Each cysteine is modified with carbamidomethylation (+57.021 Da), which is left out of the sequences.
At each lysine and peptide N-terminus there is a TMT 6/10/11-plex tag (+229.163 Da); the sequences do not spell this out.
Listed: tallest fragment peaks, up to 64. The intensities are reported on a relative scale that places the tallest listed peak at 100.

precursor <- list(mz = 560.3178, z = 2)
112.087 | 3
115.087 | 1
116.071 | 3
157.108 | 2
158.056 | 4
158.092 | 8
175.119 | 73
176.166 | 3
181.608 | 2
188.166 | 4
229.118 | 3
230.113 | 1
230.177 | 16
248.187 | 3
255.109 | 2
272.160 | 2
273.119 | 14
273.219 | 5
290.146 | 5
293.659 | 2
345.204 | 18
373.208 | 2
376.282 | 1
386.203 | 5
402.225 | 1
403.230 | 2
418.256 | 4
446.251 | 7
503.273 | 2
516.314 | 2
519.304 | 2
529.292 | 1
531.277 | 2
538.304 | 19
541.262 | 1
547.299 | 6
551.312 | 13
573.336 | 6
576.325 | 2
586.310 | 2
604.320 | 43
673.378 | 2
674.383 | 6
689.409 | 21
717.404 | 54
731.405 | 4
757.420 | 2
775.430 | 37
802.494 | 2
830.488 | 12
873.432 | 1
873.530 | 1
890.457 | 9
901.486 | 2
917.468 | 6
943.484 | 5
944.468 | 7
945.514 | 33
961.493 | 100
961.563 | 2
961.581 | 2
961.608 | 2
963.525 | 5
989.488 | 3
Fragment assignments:
* 175.119 = y1
* 290.146 = y2
* 403.230 = y3
* 516.314 = y4
* 573.336 = y5
* 674.383 = y6
* 775.430 = y7
* 345.204 = b1
* 446.251 = b2
* 547.299 = b3
* 604.320 = b4
* 717.404 = b5
* 830.488 = b6
* 945.514 = b7
* 157.108 = y1-H2O
* 158.092 = y1-NH3
* 273.119 = y2-NH3
* 386.203 = y3-NH3
* 757.420 = y7-H2O
* 529.292 = b3-H2O
* 586.310 = b4-H2O
* 418.256 = a2
* 519.304 = a3
* 689.409 = a5
* 802.494 = a6
* 551.312 = precursor-H2O(2+)
* 229.118 = int ID
* 272.160 = int TGL
* 373.208 = int TTGL
* 112.087 = Imm-R-NH3
Rank 1: DTTGLIDR, 0.99
Mods: only the fixed ones
Elemental formula: C44[13C]4H83N12[15N]O17
Calculated mass: 1118.6134 Da
Precursor error: +6.8 ppm
Cleavages seen: 7 of 7
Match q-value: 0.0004
Protein match: 3-oxoacyl-[acyl-carrier-protein] synthase 1 (fabB, P0A953)
Residues: 55-62
Taxon: Escherichia coli
Observed mass: 1118.621 Da
Specificity: one end was not made by the enzyme

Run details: The sample is from Escherichia coli. Enzymatic digestion was performed using trypsin. Mass spectrometer Orbitrap Fusion, fragmentation HCD.